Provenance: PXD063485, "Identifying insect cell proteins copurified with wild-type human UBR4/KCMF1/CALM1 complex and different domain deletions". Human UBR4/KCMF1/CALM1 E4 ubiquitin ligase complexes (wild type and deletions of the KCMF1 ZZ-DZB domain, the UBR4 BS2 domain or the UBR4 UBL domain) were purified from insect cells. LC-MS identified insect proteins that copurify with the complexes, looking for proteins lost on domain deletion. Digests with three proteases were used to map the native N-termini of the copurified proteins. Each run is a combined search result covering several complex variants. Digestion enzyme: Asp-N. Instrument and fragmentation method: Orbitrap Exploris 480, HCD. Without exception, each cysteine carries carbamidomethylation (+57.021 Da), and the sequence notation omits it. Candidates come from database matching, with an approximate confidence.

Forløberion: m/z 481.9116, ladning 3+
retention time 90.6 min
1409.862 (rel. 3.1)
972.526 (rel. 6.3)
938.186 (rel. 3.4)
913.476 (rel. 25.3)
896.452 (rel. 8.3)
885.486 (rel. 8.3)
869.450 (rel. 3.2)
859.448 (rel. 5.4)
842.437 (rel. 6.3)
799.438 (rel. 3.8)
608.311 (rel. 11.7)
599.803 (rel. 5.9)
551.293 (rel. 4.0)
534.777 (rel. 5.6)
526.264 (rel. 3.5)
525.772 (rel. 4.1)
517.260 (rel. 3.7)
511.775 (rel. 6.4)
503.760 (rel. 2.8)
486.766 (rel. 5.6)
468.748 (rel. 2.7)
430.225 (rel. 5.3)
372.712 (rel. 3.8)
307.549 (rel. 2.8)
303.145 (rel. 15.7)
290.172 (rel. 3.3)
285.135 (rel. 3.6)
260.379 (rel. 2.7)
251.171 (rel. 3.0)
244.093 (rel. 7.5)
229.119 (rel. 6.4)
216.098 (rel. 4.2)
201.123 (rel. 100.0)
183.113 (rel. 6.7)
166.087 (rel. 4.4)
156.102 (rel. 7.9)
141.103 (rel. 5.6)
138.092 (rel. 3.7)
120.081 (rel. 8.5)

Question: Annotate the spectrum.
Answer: y1 166.087, y2 303.145, y6^2 372.712, y7 859.448, y7^2 430.225, y8 972.526, y8^2 486.766, y9^2 551.293, y10^2 608.311, b2 229.119, y2-18 285.135, y10-17^2 599.803, a2 201.123, internal NE-28 216.098, internal NE 244.093, immonium F 120.081

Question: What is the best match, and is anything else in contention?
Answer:
* DLNEIDRLTAHF (firm, 99%)

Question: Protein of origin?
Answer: Cleavage and polyadenylation specificity factor subunit 1 (LOC113499249, A0A7E5W4M1), residues 1452 to 1463.

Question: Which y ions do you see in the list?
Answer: y1, y2, y6, y7, y8, y9 and y10.

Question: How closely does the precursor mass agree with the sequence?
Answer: Theoretical m/z = 481.9124, thus error = -1.7 ppm.